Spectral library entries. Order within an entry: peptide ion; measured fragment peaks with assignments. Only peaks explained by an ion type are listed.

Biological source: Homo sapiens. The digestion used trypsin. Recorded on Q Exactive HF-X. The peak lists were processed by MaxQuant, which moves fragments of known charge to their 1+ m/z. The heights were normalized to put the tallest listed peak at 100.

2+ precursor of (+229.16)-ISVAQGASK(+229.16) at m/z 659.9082
230.170 71 whole tag
315.259 14 a1
343.254 17 b1
376.276 13 y1
430.286 21 b2
463.308 8 y2
501.360 5 a3
529.354 11 b3
591.367 14 y4
600.391 10 b4
719.425 7 y5
728.451 5 b5
790.463 12 y6
856.510 4 b7
889.529 4 y7
976.563 15 y8
1318.813 100 precursor
Confidence in the match: near certain, 99%

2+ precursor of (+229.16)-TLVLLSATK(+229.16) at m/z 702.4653
230.170 100 whole tag
303.223 9 a1
331.218 31 b1
376.276 40 y1
416.308 6 a2
444.302 38 b2
477.324 16 y2
515.376 7 a3
543.371 40 b3
548.361 11 y3
635.393 28 y4
656.455 29 b4
693.461 4 precursor-H2O^2
748.477 19 y5
769.539 15 b5
856.573 8 b6
861.562 19 y6
960.629 8 y7
1073.712 6 y8
1403.927 95 precursor
Confidence in the match: near certain, 99%

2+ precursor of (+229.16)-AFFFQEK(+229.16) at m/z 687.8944
101.071 13 imm(Q)
102.055 13 imm(E)
120.081 19 imm(F)
230.170 100 whole tag
273.212 12 a1
301.207 25 b1
376.276 70 y1
420.280 5 a2
448.276 14 b2
505.318 8 y2
595.345 10 b3
633.378 7 y3
742.412 7 b4
780.446 8 y4
1074.580 6 y6
Confidence in the match: near certain, 99%

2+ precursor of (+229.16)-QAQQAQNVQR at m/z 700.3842
101.071 21 imm(Q)
112.087 10 imm(R-NH3)
158.093 11 y1-NH3
175.119 87 y1
230.171 94 whole tag
286.152 33 y2-NH3
303.178 18 y2
328.162 8 internal-AQQ
330.234 58 a1
358.229 100 b1
401.272 12 a2
402.247 8 y3
429.267 43 b2
516.289 14 y4
529.332 8 a3
557.326 65 b3
668.358 11 b4-NH3
685.385 91 b4
715.386 28 y6
739.396 10 b5-NH3
756.421 50 b5
843.445 10 y7
884.481 14 b6
971.503 12 y8
998.523 51 b7
1097.592 25 b8
Confidence in the match: near certain, 99%